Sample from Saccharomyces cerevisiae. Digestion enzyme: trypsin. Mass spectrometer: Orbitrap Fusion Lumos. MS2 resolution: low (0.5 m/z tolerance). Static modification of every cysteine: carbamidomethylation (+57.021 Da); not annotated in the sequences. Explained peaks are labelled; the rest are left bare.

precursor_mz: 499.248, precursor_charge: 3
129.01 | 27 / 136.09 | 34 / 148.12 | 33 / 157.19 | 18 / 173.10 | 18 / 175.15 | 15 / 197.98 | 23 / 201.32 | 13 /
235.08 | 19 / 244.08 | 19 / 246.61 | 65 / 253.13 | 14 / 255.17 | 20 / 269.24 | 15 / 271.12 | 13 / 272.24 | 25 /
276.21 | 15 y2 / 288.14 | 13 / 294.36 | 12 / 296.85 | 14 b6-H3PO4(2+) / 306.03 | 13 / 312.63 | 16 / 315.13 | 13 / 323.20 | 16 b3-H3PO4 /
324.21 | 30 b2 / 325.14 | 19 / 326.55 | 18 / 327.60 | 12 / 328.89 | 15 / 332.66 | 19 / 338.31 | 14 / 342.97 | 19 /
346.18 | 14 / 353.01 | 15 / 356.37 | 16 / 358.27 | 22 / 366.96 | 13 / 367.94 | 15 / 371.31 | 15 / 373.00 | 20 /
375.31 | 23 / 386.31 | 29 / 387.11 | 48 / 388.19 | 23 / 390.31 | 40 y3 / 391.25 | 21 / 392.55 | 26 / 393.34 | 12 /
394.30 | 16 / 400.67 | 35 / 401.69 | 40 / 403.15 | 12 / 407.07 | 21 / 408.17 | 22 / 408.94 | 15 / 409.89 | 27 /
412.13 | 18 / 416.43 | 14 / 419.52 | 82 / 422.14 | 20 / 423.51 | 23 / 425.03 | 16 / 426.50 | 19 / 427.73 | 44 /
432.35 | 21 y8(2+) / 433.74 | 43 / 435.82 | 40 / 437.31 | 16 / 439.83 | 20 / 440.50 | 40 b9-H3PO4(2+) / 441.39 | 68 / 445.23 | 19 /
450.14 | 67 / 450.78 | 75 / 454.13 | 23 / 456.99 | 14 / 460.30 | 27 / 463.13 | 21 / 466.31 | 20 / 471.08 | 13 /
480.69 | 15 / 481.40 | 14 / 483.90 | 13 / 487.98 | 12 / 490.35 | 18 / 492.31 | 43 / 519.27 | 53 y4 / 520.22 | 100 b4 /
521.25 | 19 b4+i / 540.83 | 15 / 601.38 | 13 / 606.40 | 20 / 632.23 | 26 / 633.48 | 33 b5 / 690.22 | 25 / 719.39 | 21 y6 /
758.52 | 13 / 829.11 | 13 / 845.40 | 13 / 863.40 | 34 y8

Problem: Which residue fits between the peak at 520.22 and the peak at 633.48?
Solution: Between the peaks lies a gap of 113.26, matching leucine or isoleucine (L/I), for which the residue mass is 113.08.

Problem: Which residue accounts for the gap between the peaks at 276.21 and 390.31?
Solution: The spacing comes out at 114.10. That corresponds to asparagine (N), residue mass 114.04.

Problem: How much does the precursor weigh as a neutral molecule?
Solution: 1494.722 Da, the result of (m/z minus 1.00728) times 3.

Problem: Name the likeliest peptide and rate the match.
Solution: RS(ph)PVIGSSLENEK [0.98]

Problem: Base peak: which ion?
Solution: At m/z 520.22 the ion is b4, which denotes the first 4 residues (RSPV), charge 1+.